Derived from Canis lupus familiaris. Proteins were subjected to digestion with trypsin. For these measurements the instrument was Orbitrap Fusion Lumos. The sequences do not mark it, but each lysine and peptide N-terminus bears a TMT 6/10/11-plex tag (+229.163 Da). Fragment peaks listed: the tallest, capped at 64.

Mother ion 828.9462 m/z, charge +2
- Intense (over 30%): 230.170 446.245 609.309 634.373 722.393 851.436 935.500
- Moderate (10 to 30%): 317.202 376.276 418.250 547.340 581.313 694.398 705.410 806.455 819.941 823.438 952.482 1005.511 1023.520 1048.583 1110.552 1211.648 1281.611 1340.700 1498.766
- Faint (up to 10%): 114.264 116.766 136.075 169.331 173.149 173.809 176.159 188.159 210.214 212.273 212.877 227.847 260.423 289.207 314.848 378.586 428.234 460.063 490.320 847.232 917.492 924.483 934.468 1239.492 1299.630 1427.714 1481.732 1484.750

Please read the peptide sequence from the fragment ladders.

The precursor's neutral mass is 1655.878 Da, given m/z 828.9462 and charge 2+.

Reading the y ions from the C-terminus, with water plus a proton (19.018) as the start:
y1 376.276: +357.258 = K(+229.16)
y2 490.320: +114.044 = N
y3 547.340: +57.020 = G
y4 634.373: +87.033 = S
y5 705.410: +71.037 = A
y6 806.455: +101.045 = T
y7 935.500: +129.045 = E
y8 1048.583: +113.083 = L/I
y9 1211.648: +163.065 = Y
y10 1340.700: +129.052 = E
Remaining mass between the last y ion and MH+: 316.19 = S with the terminal +229.16

Beginning at a proton (1.007), read the b ions from the N-terminus:
b1 317.202: +316.195 = S with the terminal +229.16
b2 446.245: +129.043 = E
b3 609.309: +163.064 = Y
b4 722.393: +113.084 = L/I
b5 851.436: +129.043 = E
b6 952.482: +101.046 = T
b7 1023.520: +71.038 = A
b8 1110.552: +87.032 = S
b10 1281.611: +171.059 = perhaps G + N (order unknown)
How far from the last b ion to MH+ minus water? 357.26 = K(+229.16)

Result: SEYIETASGNK, 1655.877 Da (calculated). The steps do not tell L from I, so the letters chosen there are not shown by the ladders.

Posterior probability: 99%
Labelled peaks:
230.170 → cleaved tag
609.309 → b3
446.245 → b2
851.436 → b5
634.373 → y4
935.500 → y7
722.393 → b4
806.455 → y6
705.410 → y5
376.276 → y1
952.482 → b6
581.313 → a3
547.340 → y3
418.250 → a2
819.941 → prec-H2O 2+
1023.520 → b7
317.202 → b1
1048.583 → y8
1211.648 → y9
1110.552 → b8
1005.511 → b7-H2O
1340.700 → y10
694.398 → a4
1281.611 → b10
823.438 → a5
289.207 → a1
490.320 → y2
934.468 → b6-H2O
428.234 → b2-H2O
917.492 → y7-H2O
924.483 → a6
136.075 → imm Y